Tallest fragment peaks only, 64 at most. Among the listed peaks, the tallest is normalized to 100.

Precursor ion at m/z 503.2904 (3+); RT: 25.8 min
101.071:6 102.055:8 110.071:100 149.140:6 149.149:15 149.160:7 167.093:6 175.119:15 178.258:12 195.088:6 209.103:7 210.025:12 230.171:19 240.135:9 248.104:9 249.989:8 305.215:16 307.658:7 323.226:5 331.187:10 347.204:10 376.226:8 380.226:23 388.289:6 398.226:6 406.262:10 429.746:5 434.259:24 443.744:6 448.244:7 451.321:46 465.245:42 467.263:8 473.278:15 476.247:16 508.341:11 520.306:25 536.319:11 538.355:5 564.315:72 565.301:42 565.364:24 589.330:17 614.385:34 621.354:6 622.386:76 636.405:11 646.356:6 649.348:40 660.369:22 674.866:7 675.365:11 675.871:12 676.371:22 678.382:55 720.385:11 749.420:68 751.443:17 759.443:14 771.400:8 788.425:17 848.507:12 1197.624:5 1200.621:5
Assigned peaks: 451.321 y1 | 508.341 y2 | 565.364 y3 | 622.386 y4 | 759.443 y5 | 380.226 y5++ | 434.259 b1 | 565.301 b2 | 678.382 b3 | 749.420 b4 | 443.744 b5++ | 660.369 b3-H2O | 406.262 a1 | 167.093 int(HG-CO) | 195.088 int(HG) | 209.103 int(AH) | 102.055 E immonium | 110.071 H immonium | 305.215 tag ion
Assignment: [TMTpro]-EMLAHGGGK[TMTpro] (prob. 99%)
PTMs: a TMTpro tag on the N-terminus and a TMTpro tag on K9
Monoisotopic mass: 1506.8474 Da
Mass error: +1.3 ppm
Explained intensity: 48%
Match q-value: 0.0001
Protein: Mitochondrial intermediate peptidase (Mipep, A6H611)
Position in protein: 664-672
Species: Mus musculus
Precursor neutral mass: 1506.849 Da
Stretches of unproven order: none
Another precursor seems to contribute: [TMTpro]-TNEAQAIETAR (3+, m/z 503.27): 175.119 y1 | 347.204 y3 | 476.247 y4 | 520.306 b2 | 589.330 y5 | 649.348 b3 | 720.385 b4 | 788.425 y7

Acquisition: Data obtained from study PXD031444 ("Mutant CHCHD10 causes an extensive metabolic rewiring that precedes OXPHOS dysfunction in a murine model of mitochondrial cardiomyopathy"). This one is from Mus musculus. Conditions of this sample: material: heart. Digestion of the proteins employed trypsin. Instrument: Orbitrap Fusion Lumos, HCD.